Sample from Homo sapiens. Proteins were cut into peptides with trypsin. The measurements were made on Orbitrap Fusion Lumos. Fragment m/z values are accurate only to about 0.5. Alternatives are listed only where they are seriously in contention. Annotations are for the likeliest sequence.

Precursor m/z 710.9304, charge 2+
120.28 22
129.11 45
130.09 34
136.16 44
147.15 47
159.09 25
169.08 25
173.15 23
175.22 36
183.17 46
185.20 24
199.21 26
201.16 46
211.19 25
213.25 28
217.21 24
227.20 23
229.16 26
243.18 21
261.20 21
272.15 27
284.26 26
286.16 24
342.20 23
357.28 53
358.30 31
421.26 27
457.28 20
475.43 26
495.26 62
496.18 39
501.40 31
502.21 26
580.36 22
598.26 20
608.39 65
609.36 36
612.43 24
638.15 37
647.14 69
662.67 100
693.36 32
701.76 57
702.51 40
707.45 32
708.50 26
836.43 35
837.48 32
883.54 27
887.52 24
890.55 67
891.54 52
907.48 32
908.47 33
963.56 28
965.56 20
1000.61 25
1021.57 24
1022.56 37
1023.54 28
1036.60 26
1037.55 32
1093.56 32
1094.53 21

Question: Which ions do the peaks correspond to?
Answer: 147.15 y1; 284.26 y2; 887.52 y7; 662.67 y11^2; 129.11 y1-18; 421.26 y3 or b4; 1000.61 y8 or b9; 701.76 prec-18^2

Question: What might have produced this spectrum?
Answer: PPLLLNVRPHHK
Confidence in the match: very strong, 98%